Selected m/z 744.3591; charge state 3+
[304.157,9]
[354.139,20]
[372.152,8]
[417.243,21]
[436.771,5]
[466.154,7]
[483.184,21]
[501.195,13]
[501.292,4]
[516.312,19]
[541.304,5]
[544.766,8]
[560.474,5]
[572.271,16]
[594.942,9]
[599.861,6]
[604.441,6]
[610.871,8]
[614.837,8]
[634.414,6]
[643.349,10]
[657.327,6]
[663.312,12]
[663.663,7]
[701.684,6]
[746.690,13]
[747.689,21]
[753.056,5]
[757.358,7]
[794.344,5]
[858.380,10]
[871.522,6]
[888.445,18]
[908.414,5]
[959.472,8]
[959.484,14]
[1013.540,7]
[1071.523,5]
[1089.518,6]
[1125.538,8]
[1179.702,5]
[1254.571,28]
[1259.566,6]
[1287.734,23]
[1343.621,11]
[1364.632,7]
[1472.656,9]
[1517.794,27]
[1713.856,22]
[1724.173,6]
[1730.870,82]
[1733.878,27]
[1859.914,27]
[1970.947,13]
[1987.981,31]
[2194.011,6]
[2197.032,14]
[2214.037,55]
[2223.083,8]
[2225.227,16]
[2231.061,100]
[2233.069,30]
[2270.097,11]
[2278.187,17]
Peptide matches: {"ENQEPLRFEEAEDQVLER": "almost certain, 99%"}
Modifications: none
Share of listed intensity explained: 55%
Bond coverage: 12 of 17
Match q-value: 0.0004
From protein: Nestin (Nes, Q6P5H2)
Species: Mus musculus
Residues whose order the peaks leave open: E1-N2, P5-R7, F8-E9, E17-R18
Fragment annotation: 304.157 y2, 354.139 b3-H2O, 372.152 b3, 417.243 y3, 483.184 b4-H2O, 501.195 b4, 516.312 y4, 544.766 y9^2, 572.271 b9^2, 663.312 b11-H2O^2, 794.344 b13^2, 858.380 b14^2, 888.445 y7, 959.484 y8, 1125.538 b9-H2O, 1254.571 b10-H2O, 1343.621 b11, 1364.632 y11, 1472.656 b12, 1713.856 y14-NH3, 1730.870 y14, 1859.914 y15, 1970.947 y16-NH3, 1987.981 y16, 2231.061 prec

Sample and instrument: The sample under study is from Mus musculus. Digestion of the proteins employed trypsin. The data come from timsTOF Pro 2. Multiply charged fragments may be listed at their singly charged m/z, since the data were charge-deconvoluted.